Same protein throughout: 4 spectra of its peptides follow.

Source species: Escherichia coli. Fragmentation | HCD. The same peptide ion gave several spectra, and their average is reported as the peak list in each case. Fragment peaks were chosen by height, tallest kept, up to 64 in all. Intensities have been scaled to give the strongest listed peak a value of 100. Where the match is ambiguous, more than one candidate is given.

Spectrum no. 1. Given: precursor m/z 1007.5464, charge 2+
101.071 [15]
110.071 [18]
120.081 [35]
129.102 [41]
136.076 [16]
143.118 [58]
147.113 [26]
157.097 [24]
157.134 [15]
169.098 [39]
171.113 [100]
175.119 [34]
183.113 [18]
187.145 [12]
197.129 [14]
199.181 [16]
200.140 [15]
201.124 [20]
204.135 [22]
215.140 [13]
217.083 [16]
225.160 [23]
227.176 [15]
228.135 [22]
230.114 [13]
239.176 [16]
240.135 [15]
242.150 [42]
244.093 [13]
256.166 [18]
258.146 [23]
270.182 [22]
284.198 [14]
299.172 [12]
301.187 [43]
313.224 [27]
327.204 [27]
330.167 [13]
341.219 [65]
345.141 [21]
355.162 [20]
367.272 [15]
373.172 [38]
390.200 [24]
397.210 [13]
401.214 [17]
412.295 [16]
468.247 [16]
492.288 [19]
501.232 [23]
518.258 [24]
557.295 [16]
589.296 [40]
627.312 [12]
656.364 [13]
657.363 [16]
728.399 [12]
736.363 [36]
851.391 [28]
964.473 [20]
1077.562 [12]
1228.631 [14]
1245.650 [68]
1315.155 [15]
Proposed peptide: VAIGVTDIPALLDFAQNEK
How sure: very high, 99%
Competing matches: none found
Interpreted peaks: 147.113 [y1], 390.200 [y3], 518.258 [y4], 589.296 [y5], 736.363 [y6], 851.391 [y7], 964.473 [y8], 1077.562 [y9], 1245.650 [y11], 171.113 [b2], 284.198 [b3], 341.219 [b4], 656.364 [b7], 129.102 [y1-H2O], 258.146 [y2-H2O], 373.172 [y3-NH3], 501.232 [y4-NH3], 1228.631 [y11-NH3], 143.118 [a2], 313.224 [a4], 157.097 [int. GV], 169.098 [int. PA], 183.113 [int. VT-H2O], 199.181 [int. LL-CO], 201.124 [int. VT], 217.083 [int. TD], 227.176 [int. LL], 242.150 [int. AIG], 244.093 [int. NE], 270.182 [int. IGV], 330.167 [int. TDI], 397.210 [int. DIPA], 657.363 [int. PALLDF], 101.071 [immonium Q], 120.081 [immonium F]

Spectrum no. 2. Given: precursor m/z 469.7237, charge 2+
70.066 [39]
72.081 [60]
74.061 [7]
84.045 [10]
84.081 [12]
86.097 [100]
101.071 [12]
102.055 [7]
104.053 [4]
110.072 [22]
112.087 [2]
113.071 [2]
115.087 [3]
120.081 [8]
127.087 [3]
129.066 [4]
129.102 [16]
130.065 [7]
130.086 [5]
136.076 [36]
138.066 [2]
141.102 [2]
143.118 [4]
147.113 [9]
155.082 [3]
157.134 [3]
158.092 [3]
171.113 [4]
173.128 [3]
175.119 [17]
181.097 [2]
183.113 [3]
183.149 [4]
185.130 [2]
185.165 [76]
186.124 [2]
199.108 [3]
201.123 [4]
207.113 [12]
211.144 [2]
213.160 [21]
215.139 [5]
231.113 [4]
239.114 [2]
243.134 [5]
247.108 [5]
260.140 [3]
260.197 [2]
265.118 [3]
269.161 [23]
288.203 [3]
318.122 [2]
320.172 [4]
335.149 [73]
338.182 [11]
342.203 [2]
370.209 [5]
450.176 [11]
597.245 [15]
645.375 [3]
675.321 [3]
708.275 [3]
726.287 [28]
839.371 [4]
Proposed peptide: VIEFN[Deamidated]C[Carbamidomethyl]R
How sure: very high, 99%
Competing matches: none found
Interpreted peaks: 175.119 [y1], 335.149 [y2], 450.176 [y3], 597.245 [y4], 726.287 [y5], 839.371 [y6], 213.160 [b2], 342.203 [b3], 158.092 [y1-NH3], 318.122 [y2-NH3], 708.275 [y5-H2O], 185.165 [a2], 215.139 [int. IE-CO], 243.134 [int. IE], 72.081 [immonium V], 84.045 [immonium E-H2O], 86.097 [immonium L/I], 102.055 [immonium E], 112.087 [immonium R-NH3], 120.081 [immonium F]

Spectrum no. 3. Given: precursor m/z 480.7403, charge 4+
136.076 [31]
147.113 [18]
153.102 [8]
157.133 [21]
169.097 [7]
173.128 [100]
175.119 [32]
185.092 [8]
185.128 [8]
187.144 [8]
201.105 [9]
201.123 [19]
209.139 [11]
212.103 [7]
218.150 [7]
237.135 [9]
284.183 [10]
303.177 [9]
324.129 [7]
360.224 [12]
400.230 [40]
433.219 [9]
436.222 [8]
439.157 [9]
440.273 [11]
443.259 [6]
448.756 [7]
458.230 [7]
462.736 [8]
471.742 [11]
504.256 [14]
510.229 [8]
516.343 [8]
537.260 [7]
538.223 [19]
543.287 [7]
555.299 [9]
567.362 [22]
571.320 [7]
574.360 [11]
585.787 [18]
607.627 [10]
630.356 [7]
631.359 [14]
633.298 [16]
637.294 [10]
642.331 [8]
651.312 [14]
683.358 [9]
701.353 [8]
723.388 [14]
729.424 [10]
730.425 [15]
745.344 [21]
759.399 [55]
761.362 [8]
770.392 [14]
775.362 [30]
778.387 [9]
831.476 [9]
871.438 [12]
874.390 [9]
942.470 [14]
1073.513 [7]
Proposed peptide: VDGEHVLPMATSQDHKR
How sure: very high, 99%
Competing matches: none found
Interpreted peaks: 175.119 [y1], 440.273 [y3], 555.299 [y4], 683.358 [y5], 770.392 [y6], 871.438 [y7], 436.222 [y7++], 942.470 [y8], 471.742 [y8++], 1073.513 [y9], 537.260 [y9++], 585.787 [y10++], 642.331 [y11++], 607.627 [y16+++], 538.223 [b5], 637.294 [b6], 462.736 [y8-H2O++], 510.229 [a5], 324.129 [int. GEH], 439.157 [int. DGEH]

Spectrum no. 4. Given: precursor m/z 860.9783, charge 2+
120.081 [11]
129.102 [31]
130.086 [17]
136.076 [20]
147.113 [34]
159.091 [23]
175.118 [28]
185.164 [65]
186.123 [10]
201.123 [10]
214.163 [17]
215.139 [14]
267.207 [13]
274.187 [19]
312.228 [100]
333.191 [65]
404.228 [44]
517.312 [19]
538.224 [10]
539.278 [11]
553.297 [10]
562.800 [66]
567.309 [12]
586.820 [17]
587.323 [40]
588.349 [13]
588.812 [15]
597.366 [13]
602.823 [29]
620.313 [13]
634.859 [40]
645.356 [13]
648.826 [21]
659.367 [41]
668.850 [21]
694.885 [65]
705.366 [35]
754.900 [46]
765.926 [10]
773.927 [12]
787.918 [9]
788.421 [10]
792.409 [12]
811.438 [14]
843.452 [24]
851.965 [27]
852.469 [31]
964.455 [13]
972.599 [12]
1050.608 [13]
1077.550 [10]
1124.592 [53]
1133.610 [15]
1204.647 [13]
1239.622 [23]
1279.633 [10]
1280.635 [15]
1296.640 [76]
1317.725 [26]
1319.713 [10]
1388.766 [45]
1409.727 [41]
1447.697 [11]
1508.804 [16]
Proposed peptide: VLVIGN[Deamidated]GGREHALAWK
How sure: very high, 99%
Competing matches: none found
Interpreted peaks: 147.113 [y1], 333.191 [y2], 404.228 [y3], 517.312 [y4], 588.349 [y5], 1124.592 [y10], 562.800 [y10++], 1239.622 [y11], 620.313 [y11++], 1296.640 [y12], 648.826 [y12++], 1409.727 [y13], 705.366 [y13++], 1508.804 [y14], 754.900 [y14++], 811.438 [y15++], 312.228 [b3], 597.366 [b6], 1133.610 [b11], 567.309 [b11++], 1204.647 [b12], 602.823 [b12++], 1317.725 [b13], 659.367 [b13++], 1388.766 [b14], 694.885 [b14++], 787.918 [b15++], 129.102 [y1-H2O], 130.086 [y1-NH3], 185.164 [a2], 851.965 [precursor-H2O++], 852.469 [precursor-NH3++], 159.091 [immonium W], 788.421 [b15++ iso1]

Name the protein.
Phosphoribosylamine--glycine ligase (purD, P15640).

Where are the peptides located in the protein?
VLVIGNGGREHALAWK (3-18), VAIGVTDIPALLDFAQNEK (46-64), VDGEHVLPMATSQDHKR (201-217), VIEFNCR (284-290).

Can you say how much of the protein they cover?
The peptides include 59 of the 429 residues of the protein (14%).